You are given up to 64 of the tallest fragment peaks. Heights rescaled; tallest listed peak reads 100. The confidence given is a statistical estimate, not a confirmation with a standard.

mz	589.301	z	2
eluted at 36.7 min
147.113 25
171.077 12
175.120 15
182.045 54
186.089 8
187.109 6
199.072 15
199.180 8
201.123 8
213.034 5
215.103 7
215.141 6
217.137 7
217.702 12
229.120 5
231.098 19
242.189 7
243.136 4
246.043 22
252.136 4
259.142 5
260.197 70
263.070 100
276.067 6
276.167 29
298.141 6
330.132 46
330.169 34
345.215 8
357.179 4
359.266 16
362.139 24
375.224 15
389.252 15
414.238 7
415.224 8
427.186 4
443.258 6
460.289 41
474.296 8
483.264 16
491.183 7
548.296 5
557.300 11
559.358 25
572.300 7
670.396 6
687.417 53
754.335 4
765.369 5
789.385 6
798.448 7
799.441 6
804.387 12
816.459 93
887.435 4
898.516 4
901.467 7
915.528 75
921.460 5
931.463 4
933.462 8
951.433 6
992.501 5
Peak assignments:
| m/z | ion |
|---|---|
| 175.120 | y1 +R |
| 276.167 | y2 +T |
| 389.252 | y3 +I |
| 460.289 | y4 +A |
| 559.358 | y5 +V |
| 687.417 | y6 +Q |
| 816.459 | y7 +E |
| 915.528 | y8 +V |
| 263.070 | b2 +DM(+15.99) |
| 362.139 | b3 +V |
| 491.183 | b4 +E |
| 259.142 | y2-NH3 |
| 443.258 | y4-NH3 |
| 670.396 | y6-NH3 |
| 798.448 | y7-H2O |
| 799.441 | y7-NH3 |
| 199.072 | b2-CH4SO |
| 298.141 | b3-CH4SO |
| 427.186 | b4-CH4SO |
| 557.300 | precursor-CH4SO^2+ |
| 201.123 | int. VE-CO |
| 215.141 | int. IT |
| 229.120 | int. VE |
| 357.179 | int. VEQ |
Best match: DM(+15.99)VEQVAITR [confident]
PTMs: oxidation on M2 | Share of listed intensity explained: 52% | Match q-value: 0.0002 | Residues whose order the peaks leave open: D1-M2

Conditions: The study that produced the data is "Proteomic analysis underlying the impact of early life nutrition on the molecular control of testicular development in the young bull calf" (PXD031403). This sample is of Bos taurus origin. Recorded for this sample: material: testes parenchyma. Proteins were proteolysed with trypsin. The instrument in this experiment was Q Exactive; ions were fragmented by HCD.